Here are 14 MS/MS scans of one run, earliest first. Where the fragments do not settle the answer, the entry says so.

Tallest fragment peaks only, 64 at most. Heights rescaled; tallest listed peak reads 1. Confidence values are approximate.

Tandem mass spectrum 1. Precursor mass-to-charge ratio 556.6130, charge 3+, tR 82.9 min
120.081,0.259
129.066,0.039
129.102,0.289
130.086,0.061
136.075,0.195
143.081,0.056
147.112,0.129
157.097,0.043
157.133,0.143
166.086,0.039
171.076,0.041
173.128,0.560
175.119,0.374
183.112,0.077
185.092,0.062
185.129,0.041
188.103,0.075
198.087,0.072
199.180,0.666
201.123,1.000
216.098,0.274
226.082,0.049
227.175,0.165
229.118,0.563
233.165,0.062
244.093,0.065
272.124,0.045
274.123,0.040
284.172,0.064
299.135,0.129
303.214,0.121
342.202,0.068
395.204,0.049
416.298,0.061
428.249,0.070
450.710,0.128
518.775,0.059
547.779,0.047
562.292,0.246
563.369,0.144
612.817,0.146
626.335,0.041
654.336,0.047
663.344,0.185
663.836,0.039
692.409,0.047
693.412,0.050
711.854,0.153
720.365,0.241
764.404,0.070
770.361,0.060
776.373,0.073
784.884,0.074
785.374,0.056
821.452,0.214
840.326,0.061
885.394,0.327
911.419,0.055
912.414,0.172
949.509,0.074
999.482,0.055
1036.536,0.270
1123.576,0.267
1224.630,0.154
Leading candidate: VENTTSSQEEFLKR, probability 75%
Ions assigned: 175.119 is y1; 303.214 is y2; 416.298 is y3; 563.369 is y4; 692.409 is y5; 821.452 is y6; 949.509 is y7; 1036.536 is y8; 518.775 is y8^2; 1123.576 is y9; 562.292 is y9^2; 1224.630 is y10; 612.817 is y10^2; 663.344 is y11^2; 720.365 is y12^2; 784.884 is y13^2; 229.118 is b2; 654.336 is y11-H2O^2; 711.854 is y12-NH3^2; 776.373 is y13-NH3^2; 201.123 is a2; 188.103 is internal NT-CO; 198.087 is internal NT-H2O; 216.098 is internal NT; 226.082 is internal EN-H2O; 244.093 is internal EN; 120.081 is imm. F

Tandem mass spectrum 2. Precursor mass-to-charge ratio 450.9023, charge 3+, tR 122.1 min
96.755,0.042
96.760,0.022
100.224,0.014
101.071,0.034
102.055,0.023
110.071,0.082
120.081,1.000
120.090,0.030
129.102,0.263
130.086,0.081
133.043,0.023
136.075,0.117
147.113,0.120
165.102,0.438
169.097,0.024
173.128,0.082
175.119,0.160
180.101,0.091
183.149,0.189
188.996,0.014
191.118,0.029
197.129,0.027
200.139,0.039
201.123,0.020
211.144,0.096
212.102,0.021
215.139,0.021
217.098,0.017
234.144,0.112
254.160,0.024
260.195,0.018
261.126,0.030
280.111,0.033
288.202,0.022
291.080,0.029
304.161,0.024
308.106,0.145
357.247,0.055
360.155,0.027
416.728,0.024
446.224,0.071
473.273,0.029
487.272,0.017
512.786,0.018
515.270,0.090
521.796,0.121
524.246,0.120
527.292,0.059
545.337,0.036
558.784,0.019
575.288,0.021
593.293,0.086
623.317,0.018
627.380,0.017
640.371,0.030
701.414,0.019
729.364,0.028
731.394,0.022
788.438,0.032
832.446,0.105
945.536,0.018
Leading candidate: FC[+57.0215]PLTADKIER selected as M+1, probability 99%
Share of listed intensity explained: 40%
Cleavages seen: 7 of 10
Ions assigned: 175.119 is y1; 304.161 is y2; 545.337 is y4; 731.394 is y6; 832.446 is y7; 416.728 is y7^2; 945.536 is y8; 473.273 is y8^2; 521.796 is y9^2; 308.106 is b2; 512.786 is y9-H2O^2; 593.293 is y10-NH3^2; 280.111 is a2; 102.055 is imm. E; 120.081 is imm. F; 133.043 is imm. C(cam)

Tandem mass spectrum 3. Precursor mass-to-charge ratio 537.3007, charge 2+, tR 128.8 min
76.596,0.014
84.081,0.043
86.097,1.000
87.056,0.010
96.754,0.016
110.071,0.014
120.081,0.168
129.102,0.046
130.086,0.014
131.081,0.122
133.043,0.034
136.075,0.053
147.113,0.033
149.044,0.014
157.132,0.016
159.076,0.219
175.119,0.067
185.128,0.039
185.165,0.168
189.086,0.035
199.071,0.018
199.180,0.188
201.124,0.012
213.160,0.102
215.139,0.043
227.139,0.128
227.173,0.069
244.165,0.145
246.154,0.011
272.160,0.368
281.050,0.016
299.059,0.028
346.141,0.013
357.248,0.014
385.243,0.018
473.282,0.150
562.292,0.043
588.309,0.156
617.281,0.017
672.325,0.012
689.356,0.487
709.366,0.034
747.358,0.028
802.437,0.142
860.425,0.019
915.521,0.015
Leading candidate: SALITN[+0.9840]NLAR, probability 95%
Error: -0.8 ppm
Share of listed intensity explained: 75%
Cleavages seen: 7 of 9
Ions assigned: 175.119 is y1; 246.154 is y2; 473.282 is y4; 588.309 is y5; 689.356 is y6; 802.437 is y7; 915.521 is y8; 159.076 is b2; 272.160 is b3; 385.243 is b4; 672.325 is y6-NH3; 131.081 is a2; 244.165 is a3; 357.248 is a4; 157.132 is internal AL-CO; 185.128 is internal AL; 199.180 is internal LI-CO; 215.139 is internal IT; 227.173 is internal LI; 86.097 is imm. L/I; 87.056 is imm. N

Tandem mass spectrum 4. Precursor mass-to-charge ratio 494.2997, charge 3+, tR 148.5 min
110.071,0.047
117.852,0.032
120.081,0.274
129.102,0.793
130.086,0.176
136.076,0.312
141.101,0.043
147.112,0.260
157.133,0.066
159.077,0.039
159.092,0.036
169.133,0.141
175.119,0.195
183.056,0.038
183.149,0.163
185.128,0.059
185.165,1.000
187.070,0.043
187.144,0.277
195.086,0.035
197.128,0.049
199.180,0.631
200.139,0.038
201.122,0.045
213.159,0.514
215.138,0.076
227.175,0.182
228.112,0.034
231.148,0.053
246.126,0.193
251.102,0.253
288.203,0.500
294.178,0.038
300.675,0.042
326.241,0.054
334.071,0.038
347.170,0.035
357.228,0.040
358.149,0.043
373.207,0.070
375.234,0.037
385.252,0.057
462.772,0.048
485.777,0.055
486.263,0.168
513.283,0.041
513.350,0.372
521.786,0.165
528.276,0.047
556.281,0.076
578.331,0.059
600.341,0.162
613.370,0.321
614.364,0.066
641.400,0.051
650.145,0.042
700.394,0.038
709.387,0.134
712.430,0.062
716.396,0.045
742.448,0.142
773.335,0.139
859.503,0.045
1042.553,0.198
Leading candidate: LVLIAN[+0.9840]NTQPIRK, probability 55% or LVLIANN[+0.9840]TQPIRK, probability 45%
Ions assigned, taking the likeliest candidate: 147.112 is y1; 513.350 is y4; 641.400 is y5; 742.448 is y6; 486.263 is y8^2; 1042.553 is y9; 521.786 is y9^2; 578.331 is y10^2; 213.159 is b2; 326.241 is b3; 129.102 is y1-H2O; 130.086 is y1-NH3; 200.139 is y3-NH3^2; 513.283 is y9-NH3^2; 185.165 is a2

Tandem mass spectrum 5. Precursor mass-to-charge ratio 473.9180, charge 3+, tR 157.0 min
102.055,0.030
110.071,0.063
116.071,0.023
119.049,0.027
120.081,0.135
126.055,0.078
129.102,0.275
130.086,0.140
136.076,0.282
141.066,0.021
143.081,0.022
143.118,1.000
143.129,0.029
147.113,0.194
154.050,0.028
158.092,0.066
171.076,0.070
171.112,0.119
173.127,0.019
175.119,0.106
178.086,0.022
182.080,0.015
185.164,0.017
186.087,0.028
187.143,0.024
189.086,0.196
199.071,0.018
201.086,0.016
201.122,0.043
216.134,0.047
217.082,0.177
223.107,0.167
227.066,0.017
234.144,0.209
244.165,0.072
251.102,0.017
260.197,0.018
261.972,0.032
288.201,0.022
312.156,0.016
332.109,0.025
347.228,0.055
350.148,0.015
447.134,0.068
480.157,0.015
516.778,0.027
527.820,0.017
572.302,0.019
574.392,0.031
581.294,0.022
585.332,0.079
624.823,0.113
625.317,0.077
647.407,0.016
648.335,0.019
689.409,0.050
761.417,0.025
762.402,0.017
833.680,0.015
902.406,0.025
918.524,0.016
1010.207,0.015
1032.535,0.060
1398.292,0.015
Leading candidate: GISEDDIDKVISK selected as M+1, probability 99%
Share of listed intensity explained: 61%
Cleavages seen: 8 of 12
Ions assigned: 147.113 is y1; 234.144 is y2; 347.228 is y3; 574.392 is y5; 689.409 is y6; 516.778 is y9^2; 581.294 is y10^2; 624.823 is y11^2; 171.112 is b2; 129.102 is y1-H2O; 130.086 is y1-NH3; 216.134 is y2-H2O; 572.302 is y10-H2O^2; 143.118 is a2; 173.127 is internal IS-CO; 189.086 is internal SE-CO; 199.071 is internal SE-H2O; 201.122 is internal IS; 217.082 is internal SE; 332.109 is internal SED; 447.134 is internal SEDD; 102.055 is imm. E

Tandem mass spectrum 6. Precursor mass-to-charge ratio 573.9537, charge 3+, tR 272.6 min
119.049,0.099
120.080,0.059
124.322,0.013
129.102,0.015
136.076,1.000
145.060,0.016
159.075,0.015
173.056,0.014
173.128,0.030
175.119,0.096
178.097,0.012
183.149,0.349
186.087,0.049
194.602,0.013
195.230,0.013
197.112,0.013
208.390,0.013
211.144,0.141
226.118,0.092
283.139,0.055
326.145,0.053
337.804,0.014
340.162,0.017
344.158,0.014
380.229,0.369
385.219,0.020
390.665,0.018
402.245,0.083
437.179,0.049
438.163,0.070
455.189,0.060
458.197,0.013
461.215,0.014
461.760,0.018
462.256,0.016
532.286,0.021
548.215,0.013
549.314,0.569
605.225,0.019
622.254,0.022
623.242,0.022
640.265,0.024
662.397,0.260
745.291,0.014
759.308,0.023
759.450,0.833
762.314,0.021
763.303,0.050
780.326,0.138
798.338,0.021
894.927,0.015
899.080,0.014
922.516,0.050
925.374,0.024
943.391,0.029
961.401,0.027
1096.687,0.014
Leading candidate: N[+0.9840]GGPQGQGTYPIFNLR, probability 98%
Error: +1.0 ppm
Share of listed intensity explained: 89%
Cleavages seen: 9 of 15
Ions assigned: 175.119 is y1; 402.245 is y3; 549.314 is y4; 662.397 is y5; 759.450 is y6; 380.229 is y6^2; 922.516 is y7; 461.760 is y7^2; 173.056 is b2; 455.189 is b5; 640.265 is b7; 798.338 is b9; 961.401 is b10; 385.219 is y3-NH3; 532.286 is y4-NH3; 437.179 is b5-H2O; 438.163 is b5-NH3; 622.254 is b7-H2O; 623.242 is b7-NH3; 780.326 is b9-H2O; 943.391 is b10-H2O; 145.060 is a2; 159.075 is internal GT; 183.149 is internal PI-CO; 186.087 is internal QG; 211.144 is internal PI; 226.118 is internal PQ; 283.139 is internal GPQ; 340.162 is internal GGPQ; 344.158 is internal GQGT; 120.080 is imm. F; 136.076 is imm. Y

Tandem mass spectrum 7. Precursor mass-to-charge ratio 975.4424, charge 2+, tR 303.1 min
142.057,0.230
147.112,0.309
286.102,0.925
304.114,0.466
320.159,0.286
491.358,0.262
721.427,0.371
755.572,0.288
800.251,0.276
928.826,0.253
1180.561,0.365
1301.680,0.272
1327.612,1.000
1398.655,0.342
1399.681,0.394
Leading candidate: SSEFTAFDDNN[+0.9840]GSFGILK, probability 85%
Error: +0.6 ppm
Share of listed intensity explained: 67%
Cleavages seen: 6 of 17
Ions assigned: 147.112 is y1; 721.427 is y7; 1180.561 is y11; 1327.612 is y12; 1398.655 is y13; 304.114 is b3; 286.102 is b3-H2O; 320.159 is internal FTA

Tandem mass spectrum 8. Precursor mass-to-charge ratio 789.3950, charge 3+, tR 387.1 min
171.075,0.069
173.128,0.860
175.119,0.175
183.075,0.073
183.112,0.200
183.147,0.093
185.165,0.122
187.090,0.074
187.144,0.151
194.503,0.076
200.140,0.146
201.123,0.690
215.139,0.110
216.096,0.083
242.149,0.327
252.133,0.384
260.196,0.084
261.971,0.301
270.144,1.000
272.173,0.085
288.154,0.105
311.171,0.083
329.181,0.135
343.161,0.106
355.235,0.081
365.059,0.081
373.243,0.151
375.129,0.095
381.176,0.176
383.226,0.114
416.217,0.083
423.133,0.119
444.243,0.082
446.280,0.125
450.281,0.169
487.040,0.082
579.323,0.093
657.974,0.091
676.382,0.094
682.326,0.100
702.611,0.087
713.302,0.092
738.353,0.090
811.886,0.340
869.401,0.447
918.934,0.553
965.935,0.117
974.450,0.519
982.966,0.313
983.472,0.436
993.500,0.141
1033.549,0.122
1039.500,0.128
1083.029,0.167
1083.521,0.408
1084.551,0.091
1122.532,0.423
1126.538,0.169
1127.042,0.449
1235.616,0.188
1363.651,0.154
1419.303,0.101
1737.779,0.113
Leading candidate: LSSIQVDMQQLENNWEFRK selected as M+1, probability 99%
Share of listed intensity explained: 65%
Cleavages seen: 13 of 18
Ions assigned: 450.281 is y3; 579.323 is y4; 993.500 is y7; 1122.532 is y8; 1235.616 is y9; 1363.651 is y10; 811.886 is y12^2; 1737.779 is y13; 869.401 is y13^2; 918.934 is y14^2; 982.966 is y15^2; 1039.500 is y16^2; 1083.029 is y17^2; 1126.538 is y18^2; 201.123 is b2; 288.154 is b3; 974.450 is y15-NH3^2; 183.112 is b2-H2O; 270.144 is b3-H2O; 383.226 is b4-H2O; 173.128 is a2; 242.149 is internal IQ; 311.171 is internal SIQ-H2O; 329.181 is internal SIQ; 343.161 is internal QVD; 983.472 is y15^2 13C; 1127.042 is y18^2 13C

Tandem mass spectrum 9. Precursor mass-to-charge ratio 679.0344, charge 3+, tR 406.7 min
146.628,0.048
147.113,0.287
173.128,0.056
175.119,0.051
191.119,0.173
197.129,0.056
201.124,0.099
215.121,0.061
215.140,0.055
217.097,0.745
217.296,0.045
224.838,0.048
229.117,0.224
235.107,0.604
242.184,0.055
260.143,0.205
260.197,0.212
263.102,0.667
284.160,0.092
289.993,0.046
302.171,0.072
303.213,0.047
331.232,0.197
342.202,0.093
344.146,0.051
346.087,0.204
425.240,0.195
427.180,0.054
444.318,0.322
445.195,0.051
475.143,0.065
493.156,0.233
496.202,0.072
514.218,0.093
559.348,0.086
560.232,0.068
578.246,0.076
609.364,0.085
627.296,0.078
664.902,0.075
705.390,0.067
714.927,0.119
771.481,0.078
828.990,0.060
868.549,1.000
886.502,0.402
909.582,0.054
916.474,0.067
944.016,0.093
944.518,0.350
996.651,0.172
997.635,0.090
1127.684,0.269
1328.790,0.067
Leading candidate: FDDDITSIMKPLVDLALK selected as M+1, probability 99%
Share of listed intensity explained: 74%
Cleavages seen: 13 of 17
Ions assigned: 147.113 is y1; 260.197 is y2; 331.232 is y3; 444.318 is y4; 559.348 is y5; 868.549 is y8; 996.651 is y9; 1127.684 is y10; 714.927 is y13^2; 828.990 is y15^2; 886.502 is y16^2; 944.016 is y17^2; 263.102 is b2; 493.156 is b4; 242.184 is y2-H2O; 475.143 is b4-H2O; 235.107 is a2; 173.128 is internal SI-CO; 197.129 is internal IT-H2O; 201.124 is internal SI; 215.140 is internal IT; 229.117 is internal DI; 260.143 is internal MK; 284.160 is internal ITS-H2O; 302.171 is internal ITS; 344.146 is internal DDI; 346.087 is internal DDD; 425.240 is internal PLVD; 445.195 is internal DDIT; 609.364 is internal PLVDLA; 944.518 is y17^2 13C

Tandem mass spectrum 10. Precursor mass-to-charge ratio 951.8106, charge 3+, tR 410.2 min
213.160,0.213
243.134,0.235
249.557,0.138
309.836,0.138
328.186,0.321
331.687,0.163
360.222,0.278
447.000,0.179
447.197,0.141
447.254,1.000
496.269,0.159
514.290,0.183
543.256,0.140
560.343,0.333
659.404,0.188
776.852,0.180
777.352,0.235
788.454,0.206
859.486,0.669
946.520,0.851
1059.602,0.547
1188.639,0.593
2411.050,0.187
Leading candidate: LVDVSYGGEN[+0.9840]GFNQAIELSAEVLSNVK, probability 70% or LVDVSYGGENGFN[+0.9840]QAIELSAEVLSNVK, probability 15%
Ions assigned, taking the likeliest candidate: 360.222 is y3; 447.254 is y4; 560.343 is y5; 659.404 is y6; 788.454 is y7; 859.486 is y8; 946.520 is y9; 1059.602 is y10; 1188.639 is y11; 213.160 is b2; 328.186 is b3; 514.290 is b5; 496.269 is b5-H2O; 243.134 is internal IE; 447.197 is internal GFNQ

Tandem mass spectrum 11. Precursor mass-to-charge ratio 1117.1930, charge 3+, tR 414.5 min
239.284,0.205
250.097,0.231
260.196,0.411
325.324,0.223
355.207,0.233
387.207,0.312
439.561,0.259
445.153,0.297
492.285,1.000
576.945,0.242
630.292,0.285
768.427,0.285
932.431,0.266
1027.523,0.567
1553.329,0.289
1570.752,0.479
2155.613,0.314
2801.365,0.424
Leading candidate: INEC[+57.0215]LLSEYIDVDDVNSDNIMQYITMLK selected as M+1, probability 60%
Ions assigned: 260.196 is y2; 492.285 is y4; 768.427 is y6; 1027.523 is y8; 1570.752 is y13; 630.292 is b5; 387.207 is internal C[+57.0215]LL; 445.153 is internal DVDD

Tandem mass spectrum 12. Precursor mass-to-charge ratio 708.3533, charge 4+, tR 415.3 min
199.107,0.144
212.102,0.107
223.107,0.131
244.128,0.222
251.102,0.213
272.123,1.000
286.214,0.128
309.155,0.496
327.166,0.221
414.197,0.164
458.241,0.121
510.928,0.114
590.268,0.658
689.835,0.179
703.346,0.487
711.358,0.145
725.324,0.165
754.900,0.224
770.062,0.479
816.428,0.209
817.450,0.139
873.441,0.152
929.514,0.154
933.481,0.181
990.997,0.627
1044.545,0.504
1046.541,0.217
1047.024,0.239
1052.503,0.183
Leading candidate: DGVYSPTQPDLFHDLVDILLYHDR selected as M+2, probability 90%
Share of listed intensity explained: 75%
Cleavages seen: 8 of 23
Ions assigned: 590.268 is y4; 703.346 is y5; 816.428 is y6; 929.514 is y7; 1044.545 is y8; 754.900 is y12^2; 990.997 is y16^2; 272.123 is b3; 933.481 is y15-H2O^2; 1046.541 is y17-NH3^2; 244.128 is a3; 199.107 is internal PT; 223.107 is internal YS-CO; 251.102 is internal YS; 309.155 is internal PTQ-H2O; 327.166 is internal PTQ; 414.197 is internal SPTQ; 725.324 is internal PDLFHD

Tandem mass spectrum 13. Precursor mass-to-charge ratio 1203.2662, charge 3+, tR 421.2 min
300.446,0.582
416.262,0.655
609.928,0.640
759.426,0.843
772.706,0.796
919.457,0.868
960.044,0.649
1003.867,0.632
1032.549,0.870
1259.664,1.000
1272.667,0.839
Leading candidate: YGVSVTDTFQTVDLYEGQNMVQVIC[+57.0215]TIEALGR selected as M+1, probability 50%
Ions assigned: 416.262 is y4; 759.426 is y7; 919.457 is y8; 1032.549 is y9; 1259.664 is y11

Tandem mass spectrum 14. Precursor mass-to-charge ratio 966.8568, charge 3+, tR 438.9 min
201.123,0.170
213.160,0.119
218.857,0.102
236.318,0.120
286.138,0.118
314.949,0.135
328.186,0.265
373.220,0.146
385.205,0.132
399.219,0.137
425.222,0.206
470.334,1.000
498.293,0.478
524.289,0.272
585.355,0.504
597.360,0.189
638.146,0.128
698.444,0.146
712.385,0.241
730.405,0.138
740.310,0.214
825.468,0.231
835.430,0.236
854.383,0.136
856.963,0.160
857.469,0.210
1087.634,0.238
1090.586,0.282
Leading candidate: IVDVAVDIPSPEEAEFVFELLDPLIK selected as M+1, probability 90%
Share of listed intensity explained: 57%
Cleavages seen: 10 of 25
Ions assigned: 470.334 is y4; 585.355 is y5; 698.444 is y6; 1087.634 is y9; 213.160 is b2; 328.186 is b3; 498.293 is b5; 597.360 is b6; 712.385 is b7; 825.468 is b8; 286.138 is internal DVA; 385.205 is internal VDVA

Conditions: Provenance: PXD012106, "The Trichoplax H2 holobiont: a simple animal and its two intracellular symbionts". The sample originates from Trichoplax sp. H2. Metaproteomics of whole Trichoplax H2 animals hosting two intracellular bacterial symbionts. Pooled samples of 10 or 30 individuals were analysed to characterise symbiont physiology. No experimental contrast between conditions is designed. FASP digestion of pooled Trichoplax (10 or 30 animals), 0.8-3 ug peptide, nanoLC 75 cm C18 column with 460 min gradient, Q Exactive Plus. Digestion was done with trypsin. Ion dissociation was performed by HCD.